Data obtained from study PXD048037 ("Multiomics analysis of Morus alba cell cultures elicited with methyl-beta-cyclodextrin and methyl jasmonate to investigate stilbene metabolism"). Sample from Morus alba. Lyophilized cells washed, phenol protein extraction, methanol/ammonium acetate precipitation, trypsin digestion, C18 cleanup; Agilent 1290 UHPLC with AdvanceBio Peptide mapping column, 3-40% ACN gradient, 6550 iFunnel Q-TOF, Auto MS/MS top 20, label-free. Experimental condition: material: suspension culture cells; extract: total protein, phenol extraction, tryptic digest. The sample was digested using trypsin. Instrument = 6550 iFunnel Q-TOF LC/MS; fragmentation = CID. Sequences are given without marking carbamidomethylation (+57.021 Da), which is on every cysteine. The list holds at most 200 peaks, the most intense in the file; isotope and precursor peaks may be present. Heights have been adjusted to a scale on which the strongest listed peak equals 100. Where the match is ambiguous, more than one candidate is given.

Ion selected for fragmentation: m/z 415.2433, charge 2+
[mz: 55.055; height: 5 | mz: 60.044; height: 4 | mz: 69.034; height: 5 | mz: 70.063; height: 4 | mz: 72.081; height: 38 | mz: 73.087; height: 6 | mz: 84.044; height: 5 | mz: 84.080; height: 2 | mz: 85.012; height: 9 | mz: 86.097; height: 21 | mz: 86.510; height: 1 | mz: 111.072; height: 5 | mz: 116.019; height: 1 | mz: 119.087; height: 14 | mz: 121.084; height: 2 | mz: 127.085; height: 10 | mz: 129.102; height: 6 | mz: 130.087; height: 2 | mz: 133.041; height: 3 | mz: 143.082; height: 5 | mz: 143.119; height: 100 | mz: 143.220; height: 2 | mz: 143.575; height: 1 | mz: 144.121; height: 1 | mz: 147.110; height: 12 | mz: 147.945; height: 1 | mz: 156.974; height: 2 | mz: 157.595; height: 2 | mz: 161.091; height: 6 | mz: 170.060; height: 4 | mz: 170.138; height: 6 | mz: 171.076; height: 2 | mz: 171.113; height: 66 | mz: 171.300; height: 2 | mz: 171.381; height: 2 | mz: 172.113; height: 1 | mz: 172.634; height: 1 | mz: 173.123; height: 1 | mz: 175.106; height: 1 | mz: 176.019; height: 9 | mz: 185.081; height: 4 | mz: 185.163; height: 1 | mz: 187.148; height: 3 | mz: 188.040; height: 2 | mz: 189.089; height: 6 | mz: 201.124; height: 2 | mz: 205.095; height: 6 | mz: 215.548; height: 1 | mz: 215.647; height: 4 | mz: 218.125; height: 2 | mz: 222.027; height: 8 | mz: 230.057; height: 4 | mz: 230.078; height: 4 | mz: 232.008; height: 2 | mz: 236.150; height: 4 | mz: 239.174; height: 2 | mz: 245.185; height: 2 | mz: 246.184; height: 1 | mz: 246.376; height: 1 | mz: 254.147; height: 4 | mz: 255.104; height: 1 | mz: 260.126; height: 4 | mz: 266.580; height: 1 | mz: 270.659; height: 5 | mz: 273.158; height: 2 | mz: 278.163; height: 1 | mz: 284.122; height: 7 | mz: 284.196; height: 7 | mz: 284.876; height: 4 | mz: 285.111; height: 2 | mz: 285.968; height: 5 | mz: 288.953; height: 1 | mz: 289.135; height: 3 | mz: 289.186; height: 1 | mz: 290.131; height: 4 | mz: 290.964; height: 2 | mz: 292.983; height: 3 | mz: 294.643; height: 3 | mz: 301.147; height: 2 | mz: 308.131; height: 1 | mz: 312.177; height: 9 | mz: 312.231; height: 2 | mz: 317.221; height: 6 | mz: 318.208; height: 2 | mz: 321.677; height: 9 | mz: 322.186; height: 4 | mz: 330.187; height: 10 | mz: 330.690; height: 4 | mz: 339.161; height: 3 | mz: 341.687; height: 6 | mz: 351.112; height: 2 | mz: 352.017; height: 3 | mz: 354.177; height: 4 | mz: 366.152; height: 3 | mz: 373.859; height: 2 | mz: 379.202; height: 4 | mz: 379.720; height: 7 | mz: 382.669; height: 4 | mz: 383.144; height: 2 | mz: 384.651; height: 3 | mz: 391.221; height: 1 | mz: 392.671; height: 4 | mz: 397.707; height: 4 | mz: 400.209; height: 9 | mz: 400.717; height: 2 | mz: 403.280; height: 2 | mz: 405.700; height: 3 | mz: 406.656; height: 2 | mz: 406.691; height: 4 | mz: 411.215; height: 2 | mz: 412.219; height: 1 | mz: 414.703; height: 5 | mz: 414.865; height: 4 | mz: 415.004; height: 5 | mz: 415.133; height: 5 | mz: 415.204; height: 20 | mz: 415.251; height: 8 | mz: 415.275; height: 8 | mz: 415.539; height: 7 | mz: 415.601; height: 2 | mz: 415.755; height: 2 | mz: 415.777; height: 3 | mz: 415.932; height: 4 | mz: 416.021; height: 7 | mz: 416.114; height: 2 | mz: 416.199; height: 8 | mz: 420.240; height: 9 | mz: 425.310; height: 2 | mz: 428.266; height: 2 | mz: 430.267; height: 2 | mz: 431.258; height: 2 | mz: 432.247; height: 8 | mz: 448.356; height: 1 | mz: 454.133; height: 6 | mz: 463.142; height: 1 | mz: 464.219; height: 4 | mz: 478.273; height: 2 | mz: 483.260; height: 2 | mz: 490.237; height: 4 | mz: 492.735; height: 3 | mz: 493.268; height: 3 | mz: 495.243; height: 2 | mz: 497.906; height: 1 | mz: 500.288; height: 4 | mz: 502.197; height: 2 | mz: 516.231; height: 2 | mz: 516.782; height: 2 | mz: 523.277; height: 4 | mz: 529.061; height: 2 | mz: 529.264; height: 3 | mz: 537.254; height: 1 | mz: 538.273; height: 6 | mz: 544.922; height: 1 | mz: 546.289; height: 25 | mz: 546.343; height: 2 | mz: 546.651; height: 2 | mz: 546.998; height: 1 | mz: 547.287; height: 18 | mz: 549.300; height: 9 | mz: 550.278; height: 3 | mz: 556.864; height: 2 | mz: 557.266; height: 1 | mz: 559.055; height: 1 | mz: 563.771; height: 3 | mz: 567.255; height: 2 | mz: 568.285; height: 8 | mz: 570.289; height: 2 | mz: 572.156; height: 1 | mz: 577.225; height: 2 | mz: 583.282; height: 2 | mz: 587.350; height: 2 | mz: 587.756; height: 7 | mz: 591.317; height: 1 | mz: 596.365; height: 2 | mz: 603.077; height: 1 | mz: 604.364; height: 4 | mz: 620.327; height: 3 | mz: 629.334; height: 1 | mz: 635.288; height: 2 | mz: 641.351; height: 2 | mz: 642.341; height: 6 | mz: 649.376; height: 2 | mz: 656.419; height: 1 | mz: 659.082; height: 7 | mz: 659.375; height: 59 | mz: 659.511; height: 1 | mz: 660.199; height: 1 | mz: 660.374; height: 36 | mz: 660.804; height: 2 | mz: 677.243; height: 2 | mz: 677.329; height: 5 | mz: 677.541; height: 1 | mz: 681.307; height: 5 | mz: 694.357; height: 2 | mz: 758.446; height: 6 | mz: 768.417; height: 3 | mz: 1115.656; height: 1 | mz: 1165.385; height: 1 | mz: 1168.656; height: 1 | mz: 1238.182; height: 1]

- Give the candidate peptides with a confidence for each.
  AVINDGLK (very strong)

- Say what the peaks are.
  a2 143.12 | b2 171.11 | y6 659.38 | V immonium 72.08 | y6 isotope 660.37 | y5 546.29 | L/I immonium 86.10 | y1 147.11 | y6++ 330.19 | y6-NH3++ 321.68 | y4 432.25 | y7++ 379.72 | b3 284.20 | y6-NH3 642.34 | y3 317.22 | y7 758.45 | y1-H2O 129.10 | y6++ isotope 330.69 | internal ND 230.08 | y5-NH3 529.26 | K-NH3 immonium 84.08 | y6-H2O 641.35 | y1-NH3 130.09 | b6 570.29 | a2 isotope 144.12